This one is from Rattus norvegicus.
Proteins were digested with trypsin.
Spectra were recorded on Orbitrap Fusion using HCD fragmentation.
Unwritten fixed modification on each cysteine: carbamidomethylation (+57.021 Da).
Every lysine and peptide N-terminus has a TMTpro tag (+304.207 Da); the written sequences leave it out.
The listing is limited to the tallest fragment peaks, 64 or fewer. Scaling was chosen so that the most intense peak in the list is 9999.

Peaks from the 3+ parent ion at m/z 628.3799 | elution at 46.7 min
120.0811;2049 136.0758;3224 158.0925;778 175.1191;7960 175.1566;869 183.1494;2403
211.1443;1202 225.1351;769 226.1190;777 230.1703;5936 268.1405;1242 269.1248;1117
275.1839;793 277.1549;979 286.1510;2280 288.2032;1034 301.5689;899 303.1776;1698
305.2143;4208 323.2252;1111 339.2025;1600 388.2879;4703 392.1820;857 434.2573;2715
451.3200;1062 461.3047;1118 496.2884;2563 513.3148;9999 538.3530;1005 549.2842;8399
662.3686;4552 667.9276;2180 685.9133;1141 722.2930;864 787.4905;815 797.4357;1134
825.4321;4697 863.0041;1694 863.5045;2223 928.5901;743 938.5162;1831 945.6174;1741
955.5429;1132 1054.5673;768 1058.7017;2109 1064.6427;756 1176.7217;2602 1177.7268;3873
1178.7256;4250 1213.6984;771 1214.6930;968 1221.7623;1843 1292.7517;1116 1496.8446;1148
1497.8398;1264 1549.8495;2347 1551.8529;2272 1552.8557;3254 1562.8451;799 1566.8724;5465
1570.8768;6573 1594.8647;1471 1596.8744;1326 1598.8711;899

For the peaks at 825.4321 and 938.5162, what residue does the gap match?
The residue matching the gap of 113.0841 is leucine or isoleucine (L/I), residue mass 113.0841.

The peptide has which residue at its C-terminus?
Arginine, i.e. R.

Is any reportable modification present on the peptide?
Nope.

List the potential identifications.
EDLYLKPIQR (near certain, 99%)

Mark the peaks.
mz,ion
136.0758,imm(Y)
158.0925,y1-NH3
175.1191,y1
183.1494,int. PI-CO
211.1443,int. PI
277.1549,int. LY
286.1510,y2-NH3
303.1776,y2
305.2143,tag ion
339.2025,int. PIQ
392.1820,int. DLY
434.2573,b1
496.2884,y4-NH3
513.3148,y4
549.2842,b2
662.3686,b3
667.9276,y8^2
685.9133,b6^2
797.4357,a4
825.4321,b4
928.5901,y5-NH3
938.5162,b5
945.6174,y5
1058.7017,y6
1221.7623,y7

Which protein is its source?
Elongation factor 2 (Eef2, P05197), residues 440 to 449.

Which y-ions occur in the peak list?
y1, y2, y4, y5, y6, y7 and y8.

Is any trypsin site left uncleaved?
Count: 0.